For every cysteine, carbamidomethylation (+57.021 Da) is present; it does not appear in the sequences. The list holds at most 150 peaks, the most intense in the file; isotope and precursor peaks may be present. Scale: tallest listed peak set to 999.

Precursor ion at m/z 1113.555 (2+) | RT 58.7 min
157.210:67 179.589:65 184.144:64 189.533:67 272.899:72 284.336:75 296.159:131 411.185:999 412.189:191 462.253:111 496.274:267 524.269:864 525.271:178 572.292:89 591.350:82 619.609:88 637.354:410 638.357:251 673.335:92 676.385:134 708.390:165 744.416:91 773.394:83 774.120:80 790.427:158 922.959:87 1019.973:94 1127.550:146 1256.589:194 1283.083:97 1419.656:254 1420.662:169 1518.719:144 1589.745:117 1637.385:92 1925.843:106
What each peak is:
462.253  y4
676.385  y6
790.427  y7
1127.550  y10
1256.589  y11
1419.656  y12
1518.719  y13
296.159  b3
411.185  b4
524.269  b5
637.354  b6
708.390  b7
773.394  y7-17
496.274  a5
412.189  b4 iso1
525.271  b5 iso1
638.357  b6 iso1
1420.662  y12 iso1
Possible sequences: {"(-17.03)-QLADLLAVYESSYNLTDSLK": "very strong"}
Calculated monoisotopic mass: 2225.1103 Da
Share of listed intensity explained: 76%
Backbone bonds with an ion: 11 of 19
Order not shown by the fragments: Q1-A3, S11-Y13, L15-T16, D17-K20

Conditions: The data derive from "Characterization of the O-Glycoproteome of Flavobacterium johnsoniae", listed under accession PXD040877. Sample from Flavobacterium johnsoniae UW101. Proteolysis was carried out with trypsin. Instrument of acquisition: Orbitrap Fusion Lumos.